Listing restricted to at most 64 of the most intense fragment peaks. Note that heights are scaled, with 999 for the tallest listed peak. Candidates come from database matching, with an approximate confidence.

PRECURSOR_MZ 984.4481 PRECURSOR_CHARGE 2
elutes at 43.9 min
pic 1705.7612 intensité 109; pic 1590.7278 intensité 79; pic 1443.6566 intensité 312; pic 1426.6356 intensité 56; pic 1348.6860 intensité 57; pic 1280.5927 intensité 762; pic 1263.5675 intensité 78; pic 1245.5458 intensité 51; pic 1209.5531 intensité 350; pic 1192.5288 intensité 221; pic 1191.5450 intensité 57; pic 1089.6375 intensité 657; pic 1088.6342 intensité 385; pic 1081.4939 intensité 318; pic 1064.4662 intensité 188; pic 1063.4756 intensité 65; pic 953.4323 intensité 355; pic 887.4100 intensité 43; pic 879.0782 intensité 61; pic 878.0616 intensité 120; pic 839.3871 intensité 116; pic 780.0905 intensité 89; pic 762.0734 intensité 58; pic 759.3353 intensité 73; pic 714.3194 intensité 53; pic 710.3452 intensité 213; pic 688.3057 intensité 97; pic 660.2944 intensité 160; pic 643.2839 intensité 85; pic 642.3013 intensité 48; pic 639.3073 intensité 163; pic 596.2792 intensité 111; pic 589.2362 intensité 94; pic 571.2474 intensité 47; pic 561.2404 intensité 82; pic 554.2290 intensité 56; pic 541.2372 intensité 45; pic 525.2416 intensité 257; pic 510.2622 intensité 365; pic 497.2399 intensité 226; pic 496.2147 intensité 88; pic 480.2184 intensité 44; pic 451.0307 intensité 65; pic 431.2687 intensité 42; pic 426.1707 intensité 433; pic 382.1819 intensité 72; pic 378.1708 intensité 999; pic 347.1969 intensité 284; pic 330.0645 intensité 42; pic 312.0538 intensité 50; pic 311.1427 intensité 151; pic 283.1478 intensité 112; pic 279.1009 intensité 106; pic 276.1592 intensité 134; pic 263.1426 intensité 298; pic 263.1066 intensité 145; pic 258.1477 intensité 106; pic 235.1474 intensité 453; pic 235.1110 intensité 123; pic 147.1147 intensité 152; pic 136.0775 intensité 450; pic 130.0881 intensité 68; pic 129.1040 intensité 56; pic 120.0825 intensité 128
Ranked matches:
1. VYDFYAQQNEAEYAEK - near certain
Monoisotopic mass: 1966.8585 Da
Error: +11.8 ppm
Matched intensity: 76%
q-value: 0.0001
Observed mass: 1966.882 Da
Order taken from the database: V1-Y2
Labelled peaks:
  378.1708 b3
  1280.5927 y11
  235.1474 a2
  136.0775 immonium Y
  426.1707 YDF internal
  510.2622 y4
  953.4323 y8
  1209.5531 y10
  1081.4939 y9
  1443.6566 y12
  263.1426 b2
  347.1969 y3
  525.2416 b4
  1192.5288 y10-NH3
  710.3452 y6
  1064.4662 y9-NH3
  639.3073 y5
  147.1147 y1
  311.1427 FY internal
  263.1066 DF internal
  276.1592 y2
  120.0825 immonium F
  235.1110 YA internal
  839.3871 y7
  283.1478 FY-CO internal
  596.2792 y10-H2O^2+
  1705.7612 y14
  279.1009 YD internal
  258.1477 y2-H2O
  688.3057 b5
  589.2362 YDFY internal
  1590.7278 y13
  1263.5675 y11-NH3
  382.1819 FYA internal
  130.0881 y1-NH3
  1063.4756 y9-H2O
  1191.5450 y10-H2O
  1426.6356 y12-NH3
  129.1040 y1-H2O
  887.4100 b7

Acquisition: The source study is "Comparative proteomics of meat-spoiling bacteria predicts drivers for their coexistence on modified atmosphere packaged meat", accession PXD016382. Sample conditions: material: bacterial cells; medium: meat simulation medium; time: exponential growth phase. Digestion protease: trypsin. Instrument: Q Exactive HF-X; fragmentation: HCD.